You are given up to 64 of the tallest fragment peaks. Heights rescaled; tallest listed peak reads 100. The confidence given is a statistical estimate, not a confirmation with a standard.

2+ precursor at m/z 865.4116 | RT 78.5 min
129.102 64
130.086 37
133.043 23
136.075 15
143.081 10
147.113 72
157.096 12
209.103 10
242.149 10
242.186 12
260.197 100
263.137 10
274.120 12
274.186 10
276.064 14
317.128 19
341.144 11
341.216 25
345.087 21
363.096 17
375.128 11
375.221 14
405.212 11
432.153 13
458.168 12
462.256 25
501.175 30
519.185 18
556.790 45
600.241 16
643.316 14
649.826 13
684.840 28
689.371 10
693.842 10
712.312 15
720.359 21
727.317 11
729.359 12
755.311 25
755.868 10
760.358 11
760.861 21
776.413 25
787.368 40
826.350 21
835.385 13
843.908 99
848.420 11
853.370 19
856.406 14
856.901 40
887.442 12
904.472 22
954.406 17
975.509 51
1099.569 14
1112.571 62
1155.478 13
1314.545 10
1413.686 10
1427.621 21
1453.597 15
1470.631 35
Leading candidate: (carb)-LC(cam)DSVHAQSNLSDIK
Reliability: high, 90%
Modified residues: carbamylation on the N-terminus and carbamidomethylation on C2
Elemental formula: C70H116N22O27S
Calculated monoisotopic mass: 1728.8101 Da
Explained intensity: 67%
Backbone bonds with an ion: 14 of 14
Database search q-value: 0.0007
Protein's organism: Nematostella vectensis
Order not fixed by the main ion series: none
Fragment matches:
- 260.197: y2
- 147.113: y1
- 129.102: a1
- 1112.571: y10
- 975.509: y9
- 556.790: y10^2
- 787.368: y14^2
- 856.901: precursor-NH3^2
- 130.086: y1-NH3
- 1470.631: b13
- 501.175: b4-H2O
- 462.256: y4
- 776.413: y7
- 755.311: b6
- 133.043: C(cam) immonium
- 904.472: y8
- 345.087: int. C(cam)DS-H2O
- 826.350: b7
- 317.128: b2
- 519.185: b4
- 954.406: b8
- 363.096: int. C(cam)DS
- 600.241: b5-H2O
- 1453.597: b13-NH3
- 375.221: y3
- 276.064: int. C(cam)D
- 856.406: precursor-H2O^2
- 432.153: b3
- 1155.478: b10
- 887.442: y8-NH3
- 157.096: b1
- 242.186: y2-H2O
- 727.317: a6
- 209.103: int. HA
- 1413.686: y13
- 689.371: y6

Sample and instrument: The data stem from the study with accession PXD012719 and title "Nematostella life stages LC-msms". The analysed material came from Nematostella vectensis. The enzyme used for digestion was trypsin. Measured on Q Exactive (HCD).